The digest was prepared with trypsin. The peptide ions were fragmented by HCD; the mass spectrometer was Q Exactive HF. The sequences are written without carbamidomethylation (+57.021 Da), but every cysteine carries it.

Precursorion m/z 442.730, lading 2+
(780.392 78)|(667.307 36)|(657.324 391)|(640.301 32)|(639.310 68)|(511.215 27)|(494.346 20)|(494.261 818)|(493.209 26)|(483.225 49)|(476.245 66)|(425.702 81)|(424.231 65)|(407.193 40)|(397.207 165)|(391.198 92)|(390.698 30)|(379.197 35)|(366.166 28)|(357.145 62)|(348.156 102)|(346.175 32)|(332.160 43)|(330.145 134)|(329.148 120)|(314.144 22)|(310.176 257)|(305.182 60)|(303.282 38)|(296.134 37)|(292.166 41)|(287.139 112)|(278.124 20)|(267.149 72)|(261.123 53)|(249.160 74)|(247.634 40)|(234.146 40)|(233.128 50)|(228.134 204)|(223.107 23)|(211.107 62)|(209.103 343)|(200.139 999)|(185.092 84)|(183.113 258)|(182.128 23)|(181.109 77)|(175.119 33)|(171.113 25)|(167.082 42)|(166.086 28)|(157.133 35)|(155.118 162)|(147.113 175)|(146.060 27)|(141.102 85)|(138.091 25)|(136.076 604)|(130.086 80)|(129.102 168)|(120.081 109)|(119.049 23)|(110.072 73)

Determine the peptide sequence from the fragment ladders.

The neutral mass calculated from the precursor m/z 442.730 and charge 2+ is 883.445 Da.

y series, read from the C-terminus, starting from water plus a proton (19.018):
y1 147.113: +128.095 = K
y2 310.176: +163.063 = Y
y3 397.207: +87.031 = S
y4 494.261: +97.054 = P
y5 657.324: +163.063 = Y
Final y -> MH+: 227.13 = a gap that could be A + R, or L/I + N, or Q + V

We read the b series from the N-terminus, starting from a proton (1.007):
b2 228.134: +227.127 = a gap that could be A + R, or L/I + N, or Q + V
b3 391.198: +163.064 = Y

Putting the steps together: [227.127]YPSYK. This is not a full sequence.

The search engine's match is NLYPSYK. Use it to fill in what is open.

227.127 = NL (calculated 227.127)
Whole peptide: calculated 883.444 Da, measured 883.445.

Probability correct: 0.99
Labelled peaks: y1-18 = 129.102 | y1-17 = 130.086 | Imm-Y = 136.076 | y1 = 147.113 | internal PS-18 = 167.082 | internal PS = 185.092 | a2 = 200.139 | b2-17 = 211.107 | b2 = 228.134 | internal YP-28 = 233.128 | y4^2 = 247.634 | internal YP = 261.123 | y2-18 = 292.166 | y2 = 310.176 | internal YPS-18 = 330.145 | internal YPS = 348.156 | y3-18 = 379.197 | b3 = 391.198 | y3 = 397.207 | y4-18 = 476.245 | y4 = 494.261 | internal YPSY = 511.215 | y5-18 = 639.310 | y5-17 = 640.301 | y5 = 657.324